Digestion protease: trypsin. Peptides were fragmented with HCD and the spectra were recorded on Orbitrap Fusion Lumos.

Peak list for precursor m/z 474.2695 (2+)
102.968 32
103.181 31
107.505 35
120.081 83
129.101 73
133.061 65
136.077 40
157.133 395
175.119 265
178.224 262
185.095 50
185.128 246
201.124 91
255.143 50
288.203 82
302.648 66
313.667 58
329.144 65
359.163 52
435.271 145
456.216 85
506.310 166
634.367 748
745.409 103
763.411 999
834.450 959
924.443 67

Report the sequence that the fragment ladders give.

Precursor m/z 474.2695 at 2+ works out to 946.524 Da neutral mass.

The y series is read from the C-terminus and starts from water plus a proton (19.018):
y1 175.119: +156.101 = R
y2 288.203: +113.084 = L/I
y3 435.271: +147.068 = F
y4 506.310: +71.039 = A
y 634.367: +128.057 = tentatively Q, or A + G, order unknown
y 763.411: +129.044 = E
y 834.450: +71.039 = A
Final y -> MH+: 113.08 = L/I

Partial sequence: LAE{128.057}AFLR. L = Leu or Ile.

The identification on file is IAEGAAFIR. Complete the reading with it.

The gap of 128.057 is GA, calculated 128.059.
Its calculated mass is 946.524 Da, and the precursor gives 946.524.

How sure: 99%
Labelled peaks:
763.41  y7
834.45  y8
634.37  y6
157.13  a2
175.12  y1
185.13  b2
506.31  y4
435.27  y3
745.41  y7-H2O
120.08  imm. F
288.20  y2
329.14  internal AEGA